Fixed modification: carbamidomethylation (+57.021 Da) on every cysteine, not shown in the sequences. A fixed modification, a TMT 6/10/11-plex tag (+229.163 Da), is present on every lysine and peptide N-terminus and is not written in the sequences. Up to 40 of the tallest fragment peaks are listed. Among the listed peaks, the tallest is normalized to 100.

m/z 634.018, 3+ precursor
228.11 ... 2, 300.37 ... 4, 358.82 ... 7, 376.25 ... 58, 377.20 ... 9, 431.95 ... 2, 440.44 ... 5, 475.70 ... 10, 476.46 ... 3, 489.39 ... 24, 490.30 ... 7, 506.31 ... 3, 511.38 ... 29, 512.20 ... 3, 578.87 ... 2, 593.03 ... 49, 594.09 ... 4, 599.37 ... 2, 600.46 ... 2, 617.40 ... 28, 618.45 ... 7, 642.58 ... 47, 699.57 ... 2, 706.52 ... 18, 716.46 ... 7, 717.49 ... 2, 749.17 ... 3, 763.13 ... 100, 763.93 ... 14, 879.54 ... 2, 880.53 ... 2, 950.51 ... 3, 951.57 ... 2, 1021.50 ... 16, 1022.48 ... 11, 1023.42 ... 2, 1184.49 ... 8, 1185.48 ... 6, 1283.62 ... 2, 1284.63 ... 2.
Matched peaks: 763.13 = b11++ | 376.25 = y1 | 593.03 = b8++ | 642.58 = b9++ | 511.38 = b7++ | 617.40 = y3 | 489.39 = y2 | 706.52 = b10++ | 1021.50 = b7 | 1022.48 = b7 M+1 | 475.70 = b6++ or y6++ | 377.20 = y1 M+1 | 1184.49 = b8 | 490.30 = y2 M+1 | 358.82 = y4++ | 618.45 = y3 M+1 | 716.46 = y4 | 1185.48 = b8 M+1 | 440.44 = y5++ | 879.54 = y5 | 1283.62 = b9 | 600.46 = y3-NH3 | 717.49 = y4 M+1 | 1284.63 = b9 M+1 | 599.37 = y3-H2O
ID: CIGENFAYVQIK 99%
Modified residues: only the fixed ones | Calculated monoisotopic mass: 1899.0330 Da | Share of listed intensity explained: 90% | Cleavages seen: 5 of 11 | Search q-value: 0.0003 | Source protein: Lanosterol 14-alpha demethylase (CYP51A1, Q16850) | Residues: 455-466 | Precursor neutral mass: 1899.032 Da

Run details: The sample was taken from Homo sapiens. Sample conditions: fraction: 18. Protease for the digest: trypsin. Mass spectrometer: Orbitrap Fusion Lumos. Fragmentation method: CID. Expect fragment mass errors of up to 0.5 m/z.